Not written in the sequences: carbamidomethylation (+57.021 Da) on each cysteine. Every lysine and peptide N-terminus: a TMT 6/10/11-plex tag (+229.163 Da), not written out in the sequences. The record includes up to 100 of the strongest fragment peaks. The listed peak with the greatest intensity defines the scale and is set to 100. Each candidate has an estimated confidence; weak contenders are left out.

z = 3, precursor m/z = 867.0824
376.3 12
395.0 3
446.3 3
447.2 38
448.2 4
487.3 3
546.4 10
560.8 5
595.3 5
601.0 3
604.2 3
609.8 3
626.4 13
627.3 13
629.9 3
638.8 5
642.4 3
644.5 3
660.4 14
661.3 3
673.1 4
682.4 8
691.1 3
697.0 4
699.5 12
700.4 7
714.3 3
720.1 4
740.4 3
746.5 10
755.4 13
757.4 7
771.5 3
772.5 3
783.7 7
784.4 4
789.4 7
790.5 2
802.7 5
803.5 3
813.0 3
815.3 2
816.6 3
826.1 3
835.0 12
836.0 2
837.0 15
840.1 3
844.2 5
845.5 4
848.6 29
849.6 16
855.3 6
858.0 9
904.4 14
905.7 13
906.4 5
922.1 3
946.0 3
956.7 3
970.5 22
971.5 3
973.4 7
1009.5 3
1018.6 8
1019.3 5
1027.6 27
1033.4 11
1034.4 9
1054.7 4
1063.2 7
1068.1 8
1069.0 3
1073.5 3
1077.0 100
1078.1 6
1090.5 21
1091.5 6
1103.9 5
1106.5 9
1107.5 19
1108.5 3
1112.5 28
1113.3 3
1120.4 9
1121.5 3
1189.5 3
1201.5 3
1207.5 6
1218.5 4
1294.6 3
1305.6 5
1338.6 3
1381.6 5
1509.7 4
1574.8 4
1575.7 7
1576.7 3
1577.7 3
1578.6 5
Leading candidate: HFQDSEFSSSQGEDENVAK, firm, 99%
Modifications: only the fixed ones | Chemical formula: C105[13C]8H169N27[15N]2O41 | Precursor mass error: +0.5 ppm | Observed mass: 2598.225 Da | Residues the ladder does not order: H1-D4, S5-E6
Assignments:
1077.0	b17^2
447.2	y2
848.6	b13^2
1112.5	b18^2
1027.6	b16^2
970.5	b15^2 or y16-H2O^2
1090.5	y8
904.4	y6
660.4	y4
905.7	b14^2
755.4	b11^2
376.3	y1
1033.4	y7
746.5	b11-H2O^2
546.4	y3
1120.4	b7
1034.4	y7 13C
682.4	b10-H2O^2
789.4	y5
973.4	b6
757.4	b4
1207.5	b8
1091.5	y8 13C
1381.6	b10
1305.6	y10
1218.5	y9
448.2	y2 13C
1509.7	b11
609.8	y9^2
1121.5	b7 13C
1294.6	b9
661.3	y4 13C
1073.5	y8-NH3
1189.5	b8-H2O
790.5	y5 13C

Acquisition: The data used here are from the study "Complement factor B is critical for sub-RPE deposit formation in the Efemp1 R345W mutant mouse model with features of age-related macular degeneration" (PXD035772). The sample was obtained from Mus musculus. Cleaved with trypsin. Peptides were fragmented with CID and the spectra were recorded on Orbitrap Fusion Lumos. Fragment tolerance: 0.5 m/z.